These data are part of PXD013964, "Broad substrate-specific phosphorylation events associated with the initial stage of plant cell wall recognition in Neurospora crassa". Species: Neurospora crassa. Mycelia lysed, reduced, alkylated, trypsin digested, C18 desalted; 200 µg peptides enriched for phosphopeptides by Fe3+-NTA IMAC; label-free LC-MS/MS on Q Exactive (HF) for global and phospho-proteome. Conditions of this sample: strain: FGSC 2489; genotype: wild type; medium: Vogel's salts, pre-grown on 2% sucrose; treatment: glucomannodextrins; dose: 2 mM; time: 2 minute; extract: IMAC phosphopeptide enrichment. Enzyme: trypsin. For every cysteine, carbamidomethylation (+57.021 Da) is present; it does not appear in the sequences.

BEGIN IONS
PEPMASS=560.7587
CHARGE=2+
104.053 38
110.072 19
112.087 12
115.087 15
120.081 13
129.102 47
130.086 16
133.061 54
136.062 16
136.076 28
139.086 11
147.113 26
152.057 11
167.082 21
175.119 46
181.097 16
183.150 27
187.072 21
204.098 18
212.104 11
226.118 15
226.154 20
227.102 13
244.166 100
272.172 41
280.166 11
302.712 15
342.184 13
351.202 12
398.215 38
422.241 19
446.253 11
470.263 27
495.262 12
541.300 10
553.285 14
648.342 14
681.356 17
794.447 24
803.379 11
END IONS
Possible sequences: {"MPLS[Phospho]AAPEPK": "99%"}
Elemental formula: C46H78N11O17PS
Explained intensity: 40%
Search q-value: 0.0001
Measured neutral mass: 1119.503 Da
Fragment matches:
| m/z | ion |
|---|---|
| 104.053 | imm. M |
| 129.102 | y1-H2O+ |
| 130.086 | y1-NH3+ |
| 147.113 | y1+ |
| 226.154 | y2-H2O+ |
| 244.166 | y2+ |
| 342.184 | b3+ |
| 446.253 | y9-H3PO4++ |
| 470.263 | y4+ |
| 541.300 | y5+ |
| 553.285 | b6-H3PO4+ |
| 681.356 | y7-H3PO4+ |
| 794.447 | y8-H3PO4+ |